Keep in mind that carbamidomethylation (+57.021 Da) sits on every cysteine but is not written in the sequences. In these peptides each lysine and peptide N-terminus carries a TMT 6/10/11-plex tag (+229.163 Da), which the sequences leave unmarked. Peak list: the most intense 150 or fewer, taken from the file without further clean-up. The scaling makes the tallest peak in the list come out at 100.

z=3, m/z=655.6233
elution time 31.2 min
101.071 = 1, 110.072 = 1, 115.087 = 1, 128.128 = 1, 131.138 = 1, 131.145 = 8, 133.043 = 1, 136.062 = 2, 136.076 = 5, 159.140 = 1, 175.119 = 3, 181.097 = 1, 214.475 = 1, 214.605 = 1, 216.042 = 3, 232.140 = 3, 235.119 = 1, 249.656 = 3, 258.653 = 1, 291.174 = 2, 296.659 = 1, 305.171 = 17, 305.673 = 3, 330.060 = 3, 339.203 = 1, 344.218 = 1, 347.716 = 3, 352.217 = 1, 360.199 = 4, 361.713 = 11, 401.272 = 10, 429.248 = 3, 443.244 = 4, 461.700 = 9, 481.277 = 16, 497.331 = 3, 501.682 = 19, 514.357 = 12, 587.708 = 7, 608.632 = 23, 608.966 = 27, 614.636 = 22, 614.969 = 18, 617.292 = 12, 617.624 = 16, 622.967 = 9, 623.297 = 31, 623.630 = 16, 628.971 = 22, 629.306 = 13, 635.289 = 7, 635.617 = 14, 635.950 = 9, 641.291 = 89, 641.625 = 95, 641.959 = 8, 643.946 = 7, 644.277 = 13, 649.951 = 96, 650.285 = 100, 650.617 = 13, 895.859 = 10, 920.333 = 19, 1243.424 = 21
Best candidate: NHQLYCNDCY[Phospho]LR (very likely, 90%)
Mods: phosphorylation on Y10; Molecular formula: C77[13C]4H123N23[15N]O27PS2; Calculated monoisotopic mass: 1963.8273 Da; Backbone bonds with an ion: 7 of 11; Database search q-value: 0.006; Protein: LIM domain only protein 7 (LMO7, Q8WWI1); Residues: 1663-1674
Assignments:
* 101.071 = imm(Q)
* 110.072 = imm(H)
* 128.128 = reporter ion
* 131.138 = reporter ion
* 131.145 = reporter ion
* 133.043 = imm(C(cam))
* 136.076 = imm(Y)
* 175.119 = y1
* 216.042 = imm(Y(ph))
* 296.659 = b3-NH3++
* 305.171 = b3++
* 305.673 = b3++ M+1
* 344.218 = b1
* 361.713 = b4++
* 443.244 = b5++
* 481.277 = b2
* 622.967 = precursor-H3PO4+++
* 649.951 = precursor-NH3+++
* 650.285 = precursor-NH3+++ M+1
* 650.617 = precursor-NH3+++ M+2
* 895.859 = b11++
* 920.333 = y6
* 1243.424 = y8

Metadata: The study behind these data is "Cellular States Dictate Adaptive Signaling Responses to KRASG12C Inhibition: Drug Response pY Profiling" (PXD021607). The sample was taken from Homo sapiens. Experimental condition: material: KRAS G12C lung cancer cell lines; genotype: KRAS G12C; extract: phosphotyrosine peptide enrichment (anti-pY-1000 and IMAC). Enzyme used for proteolysis: trypsin. Recorded on Q Exactive.